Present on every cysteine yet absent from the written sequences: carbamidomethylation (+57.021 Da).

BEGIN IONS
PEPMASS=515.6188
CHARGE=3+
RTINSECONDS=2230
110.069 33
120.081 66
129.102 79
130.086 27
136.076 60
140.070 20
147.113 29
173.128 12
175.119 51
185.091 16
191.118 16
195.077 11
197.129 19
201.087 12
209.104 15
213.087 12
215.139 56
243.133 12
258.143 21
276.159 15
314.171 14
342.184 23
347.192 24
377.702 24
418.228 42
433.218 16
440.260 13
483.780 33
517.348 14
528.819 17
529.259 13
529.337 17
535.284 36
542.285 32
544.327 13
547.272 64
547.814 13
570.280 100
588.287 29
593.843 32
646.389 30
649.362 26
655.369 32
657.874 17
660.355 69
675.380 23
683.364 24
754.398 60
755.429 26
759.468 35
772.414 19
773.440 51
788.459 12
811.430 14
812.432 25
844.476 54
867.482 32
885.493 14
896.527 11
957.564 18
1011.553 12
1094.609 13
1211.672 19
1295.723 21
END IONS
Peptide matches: {"ELAHHIALLEAAEK": "99%"}
Monoisotopic mass: 1543.8358 Da; Precursor error: -0.8 ppm; Share of listed intensity explained: 58%; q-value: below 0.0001; Source protein: Gfo/Idh/MocA-like oxidoreductase N-terminal domain-containing protein (SMACR_06595, A0A8S8ZXE7); Location: 141-154; Species: Sordaria macrospora; Measured neutral mass: 1543.835 Da
Assigned peaks:
570.280	b5-H2O+
129.102	y1-H2O+
660.355	y6+
547.272	y5+
754.398	b7-H2O+
215.139	a2+
844.476	y8+
773.440	y7+
418.228	y4+
110.069	H immonium
867.482	b8-H2O+
588.287	b5+
147.113	y1+
130.086	y1-NH3+
755.429	y7-H2O+
377.702	b7-H2O++
683.364	b6-H2O+
347.192	y3+
342.184	b6-H2O++
258.143	y2-H2O+
772.414	b7+
957.564	y9+
433.218	b4-H2O+
276.159	y2+
209.104	int(AH)
314.171	b3+
885.493	b8+
529.259	y5-H2O+
547.814	y10++
1094.609	y10+
201.087	int(EA)
243.133	b2+

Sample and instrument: Sample: Sordaria macrospora. Experimental condition: strain: R19027 (wild type); genotype: wild type; genome: PRJNA391581; material: mycelium; time: 7 days; medium: BMM liquid medium; method: trypsin digestion, pH 8. The protease here was trypsin.